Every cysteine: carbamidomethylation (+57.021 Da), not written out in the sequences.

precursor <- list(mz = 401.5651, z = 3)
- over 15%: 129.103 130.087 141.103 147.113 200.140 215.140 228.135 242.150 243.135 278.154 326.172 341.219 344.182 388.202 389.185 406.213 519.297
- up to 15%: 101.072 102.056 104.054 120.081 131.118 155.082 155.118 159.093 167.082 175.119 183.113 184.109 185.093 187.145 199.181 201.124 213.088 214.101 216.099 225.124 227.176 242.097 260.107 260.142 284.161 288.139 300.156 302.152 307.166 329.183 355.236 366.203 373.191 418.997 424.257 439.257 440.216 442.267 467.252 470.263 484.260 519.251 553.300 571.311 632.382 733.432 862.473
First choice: NILETLLQMK, probability 0.99
Modified residues: none | Molecular formula: C53H95N13O16S | Calculated monoisotopic mass: 1201.6740 Da | Precursor error: -0.5 ppm | Intensity explained: 78% | Bonds covered: 8 of 9 | From protein: Small ribosomal subunit protein mS35 (MRPS35, P82673) | Species: Homo sapiens
What each peak is:
| m/z | ion |
|---|---|
| 519.297 | y(4) |
| 200.140 | a(2) |
| 278.154 | y(2) |
| 228.135 | b(2) |
| 389.185 | y(3)-NH3 |
| 242.150 | internal-LQ |
| 388.202 | y(3)-H2O |
| 147.113 | y(1) |
| 341.219 | b(3) |
| 406.213 | y(3) |
| 129.103 | y(1)-H2O |
| 215.140 | internal-TL |
| 243.135 | internal-LE |
| 326.172 | internal-LET-H2O |
| 130.087 | y(1)-NH3 |
| 344.182 | internal-LET |
| 632.382 | y(5) |
| 199.181 | internal-IL-CO |
| 553.300 | b(5)-H2O |
| 104.054 | imm M |
| 733.432 | y(6) |
| 101.072 | imm Q |
| 470.263 | b(4) |
| 227.176 | internal-IL |
| 571.311 | b(5) |
| 187.145 | internal-TL-CO |
| 260.107 | internal-QM |
| 225.124 | internal-LE-H2O |
| 862.473 | y(7) |
| 102.056 | imm E |
| 355.236 | internal-LLQ |
| 373.191 | internal-LQM |
| 260.142 | y(2)-H2O |
| 442.267 | a(4) |

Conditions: The analysed material came from Homo sapiens. Recorded for this sample: material: bladder tissue; method: LC-MS/MS, Q Exactive HF. Digestion enzyme: trypsin. Peptides were fragmented with HCD.